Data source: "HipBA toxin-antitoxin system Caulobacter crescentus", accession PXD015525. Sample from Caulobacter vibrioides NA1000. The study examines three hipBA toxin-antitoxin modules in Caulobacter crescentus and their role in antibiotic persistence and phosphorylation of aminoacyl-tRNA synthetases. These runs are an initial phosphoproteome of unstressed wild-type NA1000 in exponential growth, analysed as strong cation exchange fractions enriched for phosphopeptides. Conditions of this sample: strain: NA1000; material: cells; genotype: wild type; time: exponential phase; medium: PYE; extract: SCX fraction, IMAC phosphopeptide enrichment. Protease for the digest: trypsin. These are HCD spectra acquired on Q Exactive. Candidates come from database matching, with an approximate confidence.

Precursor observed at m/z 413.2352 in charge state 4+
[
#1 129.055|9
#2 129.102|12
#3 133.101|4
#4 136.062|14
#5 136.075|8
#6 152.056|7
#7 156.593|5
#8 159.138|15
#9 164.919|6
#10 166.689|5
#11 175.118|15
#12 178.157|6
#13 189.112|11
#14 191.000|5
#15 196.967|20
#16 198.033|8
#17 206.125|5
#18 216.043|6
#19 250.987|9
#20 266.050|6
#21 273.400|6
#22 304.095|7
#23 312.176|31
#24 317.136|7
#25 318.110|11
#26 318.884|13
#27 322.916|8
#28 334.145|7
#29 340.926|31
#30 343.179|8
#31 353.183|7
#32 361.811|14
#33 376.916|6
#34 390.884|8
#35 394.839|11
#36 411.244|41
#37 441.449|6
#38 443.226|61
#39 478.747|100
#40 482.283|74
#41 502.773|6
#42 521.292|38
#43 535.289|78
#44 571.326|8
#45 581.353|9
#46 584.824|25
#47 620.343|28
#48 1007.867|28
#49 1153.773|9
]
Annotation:
- y1 +R, 175.118
- y2 +H, 312.176
- y2(2+), 156.593
- y3 +V, 411.244
- y3(2+), 206.125
- y4 +A, 482.283
- y5 +V, 581.353
- b8(2+), 443.226
- b9(2+) +A, 478.747
- b10(2+) +I, 535.289
- b11(2+) +V, 584.824
- b12(2+) +A, 620.343
Hits:
* RATVADRDAIVAVHR | near certain, 99%
Calculated mass: 1648.9121 Da
Precursor mass error: -0.3 ppm
Matched intensity: 55%
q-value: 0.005
Organism: Caulobacter vibrioides
Neutral mass: 1648.912 Da